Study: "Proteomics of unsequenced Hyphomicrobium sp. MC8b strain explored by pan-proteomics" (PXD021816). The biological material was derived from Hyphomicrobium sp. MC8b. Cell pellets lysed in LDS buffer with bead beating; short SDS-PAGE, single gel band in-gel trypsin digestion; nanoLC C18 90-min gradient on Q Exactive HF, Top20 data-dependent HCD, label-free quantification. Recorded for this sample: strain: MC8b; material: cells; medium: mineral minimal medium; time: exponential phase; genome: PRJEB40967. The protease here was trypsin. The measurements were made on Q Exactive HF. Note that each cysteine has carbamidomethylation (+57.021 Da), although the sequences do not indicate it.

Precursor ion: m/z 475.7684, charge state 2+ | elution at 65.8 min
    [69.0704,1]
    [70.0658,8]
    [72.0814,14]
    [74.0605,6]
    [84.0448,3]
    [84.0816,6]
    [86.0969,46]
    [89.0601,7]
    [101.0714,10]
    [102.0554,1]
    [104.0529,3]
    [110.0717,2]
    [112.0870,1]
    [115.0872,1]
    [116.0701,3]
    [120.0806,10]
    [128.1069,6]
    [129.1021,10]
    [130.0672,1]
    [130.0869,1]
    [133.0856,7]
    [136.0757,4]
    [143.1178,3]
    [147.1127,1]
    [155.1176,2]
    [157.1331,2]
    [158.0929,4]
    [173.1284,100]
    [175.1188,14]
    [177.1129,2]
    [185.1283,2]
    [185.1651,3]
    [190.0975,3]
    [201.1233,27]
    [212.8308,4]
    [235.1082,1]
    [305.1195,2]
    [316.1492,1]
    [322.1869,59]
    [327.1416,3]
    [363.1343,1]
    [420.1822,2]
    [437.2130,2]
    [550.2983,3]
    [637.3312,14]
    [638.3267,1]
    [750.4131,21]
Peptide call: TVLSLDFR - 99%
Modifications: none | Molecular formula: C43H71N11O13 | Monoisotopic mass: 949.5233 Da | Intensity explained: 76% | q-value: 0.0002
Fragment ions: imm(V) 72.0814 | a1+ 74.0605 | imm(L/I) 86.0969 | imm(R-NH3) 112.0870 | imm(F) 120.0806 | y1-NH3+ 158.0929 | a2+ 173.1284 | y1+ 175.1188 | b2+ 201.1233 | int. SLD 316.1492 | y2+ 322.1869 | y3+ 437.2130 | y4+ 550.2983 | y5+ 637.3312 | y6+ 750.4131